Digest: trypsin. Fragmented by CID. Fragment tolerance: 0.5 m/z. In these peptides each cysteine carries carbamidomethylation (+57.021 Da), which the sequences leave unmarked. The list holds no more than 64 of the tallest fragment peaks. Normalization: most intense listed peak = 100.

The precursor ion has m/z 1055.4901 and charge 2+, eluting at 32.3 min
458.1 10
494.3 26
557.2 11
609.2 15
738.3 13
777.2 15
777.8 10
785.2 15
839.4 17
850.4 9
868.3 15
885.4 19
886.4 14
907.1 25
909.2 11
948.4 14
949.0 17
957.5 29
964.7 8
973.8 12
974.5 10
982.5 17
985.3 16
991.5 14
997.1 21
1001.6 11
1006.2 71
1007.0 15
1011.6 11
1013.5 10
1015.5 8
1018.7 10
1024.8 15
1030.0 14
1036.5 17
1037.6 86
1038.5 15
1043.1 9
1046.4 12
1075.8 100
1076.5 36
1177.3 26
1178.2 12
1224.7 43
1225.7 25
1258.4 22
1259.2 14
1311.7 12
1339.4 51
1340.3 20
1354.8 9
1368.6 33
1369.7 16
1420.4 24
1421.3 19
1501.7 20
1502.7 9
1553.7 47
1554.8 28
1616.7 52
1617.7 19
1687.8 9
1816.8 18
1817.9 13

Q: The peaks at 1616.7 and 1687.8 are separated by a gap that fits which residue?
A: The observed gap, 71.1, agrees with the residue mass of alanine (A), 71.0.

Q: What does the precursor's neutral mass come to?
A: 2108.966 Da = 2 × (m/z − 1.00728).

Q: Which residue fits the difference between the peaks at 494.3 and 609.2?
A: The step is 114.9; aspartate (D) has residue mass 115.0 and matches it.

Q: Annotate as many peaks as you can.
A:
y4	494.3
y5 +D	609.2
y6 +E	738.3
y7 +F	885.4
y8 +K	1013.5
y10 +PN	1224.7
y11 +S	1311.7
y12 +G	1368.6
y15 +GGA	1553.7
y18 2+ +GSD	907.1
y19 2+ +T	957.5
y20 2+ +P	1006.2
b6	557.2
b16	1501.7
b17 +D	1616.7
b18 +A	1687.8
b19 +E	1816.8
b20 2+ +F	982.5
b15-H2O	1354.8
b11-H2O or y7-NH3	868.3
precursor-H2O 2+	1046.4
y12 isotope	1369.7
b16 isotope	1502.7
y15 isotope	1554.8
b17 isotope	1617.7
b19 isotope	1817.9

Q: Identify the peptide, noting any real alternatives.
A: VPTGSDGGAGSPNKFEDAEFK
Assignment confidence: 99%

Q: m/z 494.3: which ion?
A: The peak at m/z 494.3 is assigned to y4, which represents the last 4 residues (AEFK), charge 1+.